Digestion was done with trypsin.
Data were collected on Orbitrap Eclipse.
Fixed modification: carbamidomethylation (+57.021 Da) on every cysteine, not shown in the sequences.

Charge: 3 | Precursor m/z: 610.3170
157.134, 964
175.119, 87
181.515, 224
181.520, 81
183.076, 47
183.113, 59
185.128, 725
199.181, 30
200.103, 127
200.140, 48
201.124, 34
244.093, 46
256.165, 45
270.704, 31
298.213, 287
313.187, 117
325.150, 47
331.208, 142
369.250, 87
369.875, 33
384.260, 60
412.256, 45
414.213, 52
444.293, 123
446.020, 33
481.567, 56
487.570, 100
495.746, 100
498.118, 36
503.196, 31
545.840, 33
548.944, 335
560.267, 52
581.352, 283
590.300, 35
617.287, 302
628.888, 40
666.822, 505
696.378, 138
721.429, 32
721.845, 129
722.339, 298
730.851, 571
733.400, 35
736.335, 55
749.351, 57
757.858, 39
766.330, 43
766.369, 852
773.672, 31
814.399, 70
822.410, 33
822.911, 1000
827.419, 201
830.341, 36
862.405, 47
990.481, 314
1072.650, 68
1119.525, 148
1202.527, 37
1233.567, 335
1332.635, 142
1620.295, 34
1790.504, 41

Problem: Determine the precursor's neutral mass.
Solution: 1827.929 Da, from (m/z − 1.00728) × 3.

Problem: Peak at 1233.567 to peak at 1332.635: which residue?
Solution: Difference 99.068, in line with valine (V) (residue mass 99.068).

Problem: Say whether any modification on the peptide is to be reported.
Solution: Negative.

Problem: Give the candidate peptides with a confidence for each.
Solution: AILAQVNEYMDHLGVR, 99%

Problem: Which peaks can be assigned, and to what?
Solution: 157.134 [a2+], 175.119 [y1+], 185.128 [b2+], 200.103 [AQ internal], 244.093 [NE internal], 298.213 [b3+], 313.187 [LAQ internal], 331.208 [y3+], 369.250 [b4+], 412.256 [LAQV internal], 414.213 [y7++], 444.293 [y4+], 495.746 [y8++], 548.944 [y14+++], 560.267 [y9++], 581.352 [y5+], 617.287 [y10++], 666.822 [y11++], 696.378 [y6+], 721.845 [y12-H2O++], 722.339 [y12-NH3++], 730.851 [y12++], 757.858 [y13-NH3++], 766.369 [y13++], 814.399 [y14-NH3++], 822.911 [y14++], 827.419 [y7+], 990.481 [y8+], 1119.525 [y9+], 1233.567 [y10+], 1332.635 [y11+]